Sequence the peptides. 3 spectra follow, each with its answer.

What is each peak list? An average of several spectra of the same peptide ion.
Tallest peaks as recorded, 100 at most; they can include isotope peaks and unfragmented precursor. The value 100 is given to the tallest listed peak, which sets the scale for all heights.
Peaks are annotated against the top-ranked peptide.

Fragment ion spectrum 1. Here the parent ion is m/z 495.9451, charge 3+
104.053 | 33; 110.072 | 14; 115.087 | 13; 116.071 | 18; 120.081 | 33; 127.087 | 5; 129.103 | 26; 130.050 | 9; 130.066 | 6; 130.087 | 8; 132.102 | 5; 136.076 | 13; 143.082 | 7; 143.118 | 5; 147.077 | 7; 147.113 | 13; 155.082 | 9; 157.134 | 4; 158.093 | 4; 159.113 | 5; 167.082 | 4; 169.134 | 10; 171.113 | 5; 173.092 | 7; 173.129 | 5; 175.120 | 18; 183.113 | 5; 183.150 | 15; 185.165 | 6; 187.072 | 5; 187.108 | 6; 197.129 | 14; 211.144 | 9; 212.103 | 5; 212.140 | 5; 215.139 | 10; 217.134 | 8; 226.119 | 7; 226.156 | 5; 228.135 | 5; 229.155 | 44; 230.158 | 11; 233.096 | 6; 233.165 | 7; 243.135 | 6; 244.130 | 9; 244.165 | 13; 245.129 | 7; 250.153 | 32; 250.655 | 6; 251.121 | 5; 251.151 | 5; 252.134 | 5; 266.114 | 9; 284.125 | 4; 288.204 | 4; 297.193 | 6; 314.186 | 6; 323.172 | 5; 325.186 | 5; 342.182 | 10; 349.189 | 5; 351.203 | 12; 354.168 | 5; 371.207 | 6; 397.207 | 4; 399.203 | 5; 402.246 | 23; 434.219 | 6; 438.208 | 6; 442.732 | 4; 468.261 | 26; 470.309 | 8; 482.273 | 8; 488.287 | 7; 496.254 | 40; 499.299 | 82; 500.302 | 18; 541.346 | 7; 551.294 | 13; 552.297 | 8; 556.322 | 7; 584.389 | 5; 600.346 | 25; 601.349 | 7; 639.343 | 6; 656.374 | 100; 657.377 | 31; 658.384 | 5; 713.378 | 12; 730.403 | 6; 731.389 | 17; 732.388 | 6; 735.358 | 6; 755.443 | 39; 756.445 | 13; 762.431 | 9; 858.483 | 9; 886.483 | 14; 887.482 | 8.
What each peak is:
  175.120 y1 +R
  288.204 y2 +I
  402.246 y4 +GG
  499.299 y5 +P
  250.153 y5++
  600.346 y6 +T
  731.389 y7 +M
  470.309 b4
  541.346 b5 +A
  656.374 b6 +D
  755.443 b7 +V
  886.483 b8 +M
  158.093 y1-NH3
  482.273 y5-NH3
  713.378 y7-H2O
  127.087 b2-NH3++
  639.343 b6-NH3
  858.483 a8
  143.118 internal GI-CO
  155.082 internal PG
  171.113 internal GI
  187.072 internal AD
  212.103 internal PGG
  228.135 internal GGI
  233.096 internal MT
  325.186 internal PGGI
  104.053 immonium M
  250.655 y5++ isotope
  500.302 y5 isotope
  601.349 y6 isotope
  657.377 b6 isotope
  658.384 b6 2nd isotope
  732.388 y7 isotope
  756.445 b7 isotope
  887.482 b8 isotope
First choice: RLSIADVMTPGGIR
ID confidence: 0.99

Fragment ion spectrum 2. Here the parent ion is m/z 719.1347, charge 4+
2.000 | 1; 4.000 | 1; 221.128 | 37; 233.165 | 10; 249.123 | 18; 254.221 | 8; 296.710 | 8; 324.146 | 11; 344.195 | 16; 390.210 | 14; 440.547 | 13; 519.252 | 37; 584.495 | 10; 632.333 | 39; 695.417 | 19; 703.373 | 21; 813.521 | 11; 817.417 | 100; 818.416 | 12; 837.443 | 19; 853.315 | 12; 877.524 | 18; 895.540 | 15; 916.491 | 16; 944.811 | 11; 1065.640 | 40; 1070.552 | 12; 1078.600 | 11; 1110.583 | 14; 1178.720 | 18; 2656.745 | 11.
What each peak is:
  390.210 y3 +SQR
  519.252 y4 +E
  632.333 y5 +L
  703.373 y6 +A
  817.417 y7 +N
  916.491 y8 +V
  1110.583 y10 +GH
  695.417 b7
  895.540 b9 +LS
  1065.640 b11 +LG
  1178.720 b12 +L
  877.524 b9-H2O
  324.146 internal WH
  818.416 y7 isotope
First choice: SGLRLPALSLGLWHN[Deamidated]FGHVNALESQR
ID confidence: 0.90
Source protein: L-glyceraldehyde 3-phosphate reductase (gpr, Q46851); Organism: Escherichia coli

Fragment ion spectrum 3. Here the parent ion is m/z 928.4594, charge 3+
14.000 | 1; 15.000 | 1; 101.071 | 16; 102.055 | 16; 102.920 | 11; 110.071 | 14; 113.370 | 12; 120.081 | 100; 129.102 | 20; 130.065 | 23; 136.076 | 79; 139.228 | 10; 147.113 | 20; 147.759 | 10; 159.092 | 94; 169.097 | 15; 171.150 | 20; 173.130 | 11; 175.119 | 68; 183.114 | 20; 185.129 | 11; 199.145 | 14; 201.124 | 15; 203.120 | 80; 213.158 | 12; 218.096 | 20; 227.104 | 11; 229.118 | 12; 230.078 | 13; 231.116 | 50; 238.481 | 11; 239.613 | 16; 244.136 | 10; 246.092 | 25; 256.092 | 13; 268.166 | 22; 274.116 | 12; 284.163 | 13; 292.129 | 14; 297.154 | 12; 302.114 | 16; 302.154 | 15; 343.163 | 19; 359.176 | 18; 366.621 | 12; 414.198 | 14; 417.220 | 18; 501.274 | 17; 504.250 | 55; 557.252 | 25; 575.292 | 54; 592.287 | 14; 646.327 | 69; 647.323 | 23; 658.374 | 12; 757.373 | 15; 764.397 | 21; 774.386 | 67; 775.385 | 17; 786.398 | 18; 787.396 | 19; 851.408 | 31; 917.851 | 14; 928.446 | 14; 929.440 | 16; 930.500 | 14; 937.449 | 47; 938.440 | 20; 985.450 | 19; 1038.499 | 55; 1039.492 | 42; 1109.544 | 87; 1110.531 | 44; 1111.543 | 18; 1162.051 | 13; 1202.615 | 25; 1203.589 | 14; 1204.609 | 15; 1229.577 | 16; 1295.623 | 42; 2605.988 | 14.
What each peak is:
  175.119 y1 +R
  417.220 y5
  504.250 y6 +S
  575.292 y7 +A
  646.327 y8 +A
  774.386 y9 +Q
  937.449 y10 +Y
  1038.499 y11 +T
  1109.544 y12 +A
  201.124 b2 +SL
  1203.589 b12
  183.114 b2-H2O
  297.154 b4-H2O
  173.130 a2
  213.158 internal LV
  229.118 internal DL
  274.116 internal DW-CO
  292.129 internal YQ
  302.114 internal DW
  101.071 immonium Q
  120.081 immonium F
  136.076 immonium Y
  159.092 immonium W
  647.323 y8 isotope
  775.385 y9 isotope
  938.440 y10 isotope
  1039.492 y11 isotope
  1110.531 y12 isotope
  1111.543 y12 2nd isotope
  1204.609 b12 isotope
First choice: SLGGLFAN[Deamidated]DLVDWVSVATYQAASGGGAR
ID confidence: 0.90
Source protein: Aspartate-semialdehyde dehydrogenase (asd, P0A9Q9); Organism: Escherichia coli

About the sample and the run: Sample: Escherichia coli. For these spectra the fragmentation method was HCD.